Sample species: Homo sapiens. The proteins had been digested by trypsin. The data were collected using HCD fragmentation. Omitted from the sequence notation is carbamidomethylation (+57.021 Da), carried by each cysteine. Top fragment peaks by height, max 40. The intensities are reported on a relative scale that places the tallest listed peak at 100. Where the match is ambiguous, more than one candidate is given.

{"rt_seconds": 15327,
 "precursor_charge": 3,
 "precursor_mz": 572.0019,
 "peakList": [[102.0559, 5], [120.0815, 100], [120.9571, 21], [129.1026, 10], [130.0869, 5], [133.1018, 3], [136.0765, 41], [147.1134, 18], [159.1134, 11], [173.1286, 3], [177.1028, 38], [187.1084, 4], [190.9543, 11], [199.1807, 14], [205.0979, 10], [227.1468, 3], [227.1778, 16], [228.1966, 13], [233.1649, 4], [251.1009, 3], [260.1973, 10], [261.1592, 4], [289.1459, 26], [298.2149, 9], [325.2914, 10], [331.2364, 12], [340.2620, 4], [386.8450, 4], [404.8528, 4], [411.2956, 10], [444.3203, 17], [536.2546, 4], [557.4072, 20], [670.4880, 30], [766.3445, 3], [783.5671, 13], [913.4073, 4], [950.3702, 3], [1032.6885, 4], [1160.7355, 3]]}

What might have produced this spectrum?
GFYSVETFLLLLALK (0.99)

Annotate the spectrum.
102.0559	immonium E
120.0815	immonium F
129.1026	y1-H2O
130.0869	y1-NH3
136.0765	immonium Y
147.1134	y1
159.1134	internal SV-CO
177.1028	a2
187.1084	internal SV
199.1807	internal LL-CO
205.0979	b2
227.1778	internal LL
233.1649	internal FL-CO
260.1973	y2
261.1592	internal FL
298.2149	internal LLA
331.2364	y3
340.2620	internal LLL
411.2956	internal LLLA
444.3203	y4
536.2546	b5-H2O
557.4072	y5
670.4880	y6
766.3445	b7-H2O
783.5671	y7
913.4073	b8-H2O
1160.7355	y10

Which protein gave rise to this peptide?
Serine/threonine-protein phosphatase 4 catalytic subunit (PPP4C, P60510), residues 87 to 101.

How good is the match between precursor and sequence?
The calculated m/z is 571.9990, so the error is +5.0 ppm.

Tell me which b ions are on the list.
b2.

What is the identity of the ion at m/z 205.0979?
The signal at m/z 205.0979 corresponds to b2, namely the first 2 residues (GF), charge 1+.